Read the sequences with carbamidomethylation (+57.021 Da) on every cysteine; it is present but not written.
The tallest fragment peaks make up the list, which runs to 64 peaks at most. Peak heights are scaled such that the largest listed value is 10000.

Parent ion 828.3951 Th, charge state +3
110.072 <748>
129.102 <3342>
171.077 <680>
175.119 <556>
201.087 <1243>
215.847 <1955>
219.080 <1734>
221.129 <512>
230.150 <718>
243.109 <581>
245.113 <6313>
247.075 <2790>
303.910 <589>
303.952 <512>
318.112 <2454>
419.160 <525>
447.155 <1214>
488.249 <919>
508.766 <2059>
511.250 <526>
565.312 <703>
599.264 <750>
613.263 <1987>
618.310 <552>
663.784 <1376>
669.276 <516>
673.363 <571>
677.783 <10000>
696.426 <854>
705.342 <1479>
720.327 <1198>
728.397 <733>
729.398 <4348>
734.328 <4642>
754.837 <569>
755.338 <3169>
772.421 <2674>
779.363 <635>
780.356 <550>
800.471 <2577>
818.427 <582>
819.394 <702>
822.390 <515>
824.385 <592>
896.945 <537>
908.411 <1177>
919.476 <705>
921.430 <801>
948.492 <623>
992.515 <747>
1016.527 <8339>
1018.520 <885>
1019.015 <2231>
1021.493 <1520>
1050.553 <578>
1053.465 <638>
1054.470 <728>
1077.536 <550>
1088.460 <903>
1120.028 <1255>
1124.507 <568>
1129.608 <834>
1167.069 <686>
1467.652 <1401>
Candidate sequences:
1) DMAEPAKETDHEIPTISGSTKPE (prob. 0.99)
Molecular formula: C104H167N27O41S; Theoretical neutral mass: 2482.1533 Da; Precursor mass error: +4.1 ppm; Organism: Mus musculus; Order not fixed by the main ion series: D1-M2, P5-D10, G18-K21, P22-E23
Peaks accounted for: 110.072 = H immonium, 201.087 = int(AE), 219.080 = a2, 230.150 = int(TK), 245.113 = y2, 247.075 = b2, 318.112 = b3, 419.160 = a4, 447.155 = b4, 508.766 = y10^2, 565.312 = y11^2, 613.263 = b11^2, 618.310 = y6, 669.276 = b12-17^2, 677.783 = b12^2, 705.342 = y7, 734.328 = b13^2, 818.427 = y8, 822.390 = prec-18^3, 919.476 = y9, 1016.527 = y10, 1019.015 = y19^2, 1088.460 = b10, 1120.028 = b21^2, 1129.608 = y11, 1467.652 = b13

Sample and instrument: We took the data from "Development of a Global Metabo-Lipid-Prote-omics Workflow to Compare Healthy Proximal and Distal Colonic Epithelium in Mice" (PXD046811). The specimen is from Mus musculus. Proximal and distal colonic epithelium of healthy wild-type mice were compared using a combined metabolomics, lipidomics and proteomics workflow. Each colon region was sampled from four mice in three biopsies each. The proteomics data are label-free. Conditions of this sample: genotype: wild type; health: healthy. Proteins were cut into peptides with trypsin. Acquisition: HCD on Q Exactive HF-X.